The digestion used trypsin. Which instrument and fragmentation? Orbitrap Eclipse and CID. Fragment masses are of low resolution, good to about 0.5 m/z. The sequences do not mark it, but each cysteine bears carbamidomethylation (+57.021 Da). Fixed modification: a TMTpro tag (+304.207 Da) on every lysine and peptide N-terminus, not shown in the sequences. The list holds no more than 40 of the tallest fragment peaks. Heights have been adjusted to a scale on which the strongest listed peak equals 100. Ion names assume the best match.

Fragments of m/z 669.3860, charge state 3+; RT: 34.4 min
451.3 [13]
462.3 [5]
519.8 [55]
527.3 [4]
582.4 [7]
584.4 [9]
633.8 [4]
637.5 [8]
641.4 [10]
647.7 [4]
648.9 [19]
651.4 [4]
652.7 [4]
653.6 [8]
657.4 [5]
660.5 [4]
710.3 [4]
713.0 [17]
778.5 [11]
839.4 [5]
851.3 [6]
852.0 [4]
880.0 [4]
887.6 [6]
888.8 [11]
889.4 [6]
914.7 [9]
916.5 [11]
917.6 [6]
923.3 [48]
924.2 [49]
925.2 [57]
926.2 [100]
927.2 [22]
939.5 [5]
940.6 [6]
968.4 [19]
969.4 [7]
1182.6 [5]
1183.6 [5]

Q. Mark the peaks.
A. {"451.3": "y1 +K", "582.4": "y2 +M", "710.3": "y3 +Q", "839.4": "y4 +E", "968.4": "y5 +E", "1182.6": "y7 +VD", "923.3": "b3 +SKV", "462.3": "b3++", "519.8": "b4++ +D", "584.4": "b5++ +E", "648.9": "b6++ +E", "713.0": "b7++ +Q", "778.5": "b8++ +M", "969.4": "y5 M+1", "1183.6": "y7 M+1"}

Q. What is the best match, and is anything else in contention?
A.
- SKVDEEQMK, probability 99%